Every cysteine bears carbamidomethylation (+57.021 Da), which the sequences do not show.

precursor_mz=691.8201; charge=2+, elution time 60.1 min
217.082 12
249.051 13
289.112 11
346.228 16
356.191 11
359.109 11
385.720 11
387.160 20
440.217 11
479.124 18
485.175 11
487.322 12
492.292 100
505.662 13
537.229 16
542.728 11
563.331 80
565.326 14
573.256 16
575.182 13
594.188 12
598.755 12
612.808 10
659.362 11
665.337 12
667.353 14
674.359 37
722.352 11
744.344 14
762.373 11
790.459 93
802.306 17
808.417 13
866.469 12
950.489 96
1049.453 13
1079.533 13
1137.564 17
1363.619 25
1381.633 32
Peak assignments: y_4 492.292; y_5 563.331; y_7 790.459; y_8 950.489; y_9 1079.533; b_2 217.082; y_6-NH3 674.359; b_5-H2O 575.182; b_7-H2O 802.306
Plausible peptides: {"TDSECVQAFGLR": "99%"}
Chemical formula: C57H91N17O21S
Monoisotopic mass: 1381.6296 Da
Mass error: -2.9 ppm
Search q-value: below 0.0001
Measured neutral mass: 1381.626 Da
Residues whose order the peaks leave open: T1-D2, V6-Q7, F9-R12

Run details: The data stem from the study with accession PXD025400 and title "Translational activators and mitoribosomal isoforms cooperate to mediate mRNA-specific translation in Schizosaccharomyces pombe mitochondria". The sample is from Schizosaccharomyces pombe 927. Sample details: material: mitochondria; extract: anti-cMyc immunoprecipitate. Protein cleavage by trypsin. MS used: timsTOF Pro.